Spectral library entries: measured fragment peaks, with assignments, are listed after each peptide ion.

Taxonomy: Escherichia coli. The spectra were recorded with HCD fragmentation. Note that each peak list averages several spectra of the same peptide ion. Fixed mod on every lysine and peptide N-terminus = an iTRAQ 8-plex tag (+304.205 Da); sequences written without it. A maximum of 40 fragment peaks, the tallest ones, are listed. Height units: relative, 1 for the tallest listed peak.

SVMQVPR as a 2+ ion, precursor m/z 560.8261
1. 101.072:0.24 "Q immonium"
2. 104.054:0.24 "M immonium"
3. 110.072:0.36
4. 139.087:0.15
5. 140.082:0.13
6. 143.101:0.15
7. 145.101:0.21
8. 147.109:0.19
9. 149.117:0.14
10. 157.098:0.14
11. 160.089:0.15
12. 162.095:0.13
13. 163.099:0.36
14. 163.112:0.19
15. 165.119:0.19
16. 166.102:0.61
17. 175.120:0.37 "y1"
18. 201.184:0.68
19. 203.185:0.21
20. 205.191:0.26
21. 219.194:0.36
22. 223.202:0.15
23. 255.146:0.63 "y2-NH3"
24. 260.108:0.19
25. 272.173:0.38 "y2"
26. 305.210:0.13 "intact tag"
27. 323.222:0.19
28. 374.234:0.16
29. 392.244:0.22 "b1"
30. 451.318:0.14
31. 491.314:0.22 "b2"
32. 622.352:0.21 "b3"
33. 630.342:0.18 "y5"
34. 729.412:0.17 "y6"
35. 750.411:0.29 "b4"
36. 816.444:1.00
37. 974.539:0.15
38. 976.550:0.19
39. 978.551:0.26
40. 980.556:0.18
Confidence in the match: confident

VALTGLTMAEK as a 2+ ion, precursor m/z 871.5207
1. 139.087:0.19
2. 141.094:0.12
3. 141.103:0.13
4. 143.102:0.26
5. 145.101:0.28
6. 145.111:0.16
7. 147.109:0.23
8. 149.117:0.18
9. 157.098:0.07
10. 161.112:0.08
11. 163.112:0.13
12. 166.103:0.08
13. 175.120:0.10
14. 201.184:0.64
15. 203.185:0.17
16. 205.192:0.22
17. 219.195:0.43
18. 221.196:0.12
19. 223.202:0.13
20. 304.230:0.10
21. 305.212:0.35 "intact tag"
22. 376.287:0.18 "a1"
23. 404.281:1.00 "b1"
24. 451.319:0.40 "y1"
25. 475.319:0.63 "b2"
26. 560.407:0.07 "a3"
27. 580.362:0.12 "y2"
28. 588.403:0.28 "b3"
29. 651.400:0.15 "y3"
30. 689.451:0.10 "b4"
31. 746.474:0.14 "b5"
32. 782.442:0.08 "y4"
33. 859.558:0.16 "b6"
34. 883.490:0.13 "y5"
35. 960.610:0.12 "b7"
36. 1053.602:0.11 "y7"
37. 1154.642:0.13 "y8"
38. 1267.724:0.08 "y9"
39. 1338.767:0.18 "y10"
40. 1437.835:0.28
Confidence in the match: confident

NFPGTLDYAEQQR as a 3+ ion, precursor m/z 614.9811
1. 101.072:0.19 "Q immonium"
2. 110.072:0.23
3. 132.085:0.21
4. 136.076:0.82 "Y immonium"
5. 141.103:0.13
6. 143.100:0.16
7. 145.101:0.19
8. 147.109:0.19
9. 149.117:0.13
10. 155.082:0.19 "internal-PG"
11. 163.098:0.29
12. 163.111:0.13
13. 166.102:0.50
14. 175.120:0.40 "y1"
15. 201.184:0.39
16. 203.184:0.12
17. 205.191:0.16
18. 219.194:0.37
19. 221.195:0.13
20. 223.201:0.14
21. 238.119:0.21 "internal-PGT-H2O"
22. 251.102:0.13
23. 256.130:0.14 "internal-PGT"
24. 259.094:0.13
25. 288.204:0.14
26. 305.211:0.25 "intact tag"
27. 376.246:0.14
28. 418.294:0.17
29. 419.254:1.00 "b1"
30. 431.238:0.19 "y3"
31. 451.317:0.44
32. 538.327:0.38 "a2"
33. 560.282:0.27 "y4"
34. 566.323:0.75 "b2"
35. 631.317:0.41 "y5"
36. 720.398:0.13 "b4"
37. 794.379:0.35 "y6"
38. 803.432:0.15 "b5-H2O"
39. 909.407:0.40 "y7"
40. 1049.558:0.13 "b7"
Confidence in the match: confident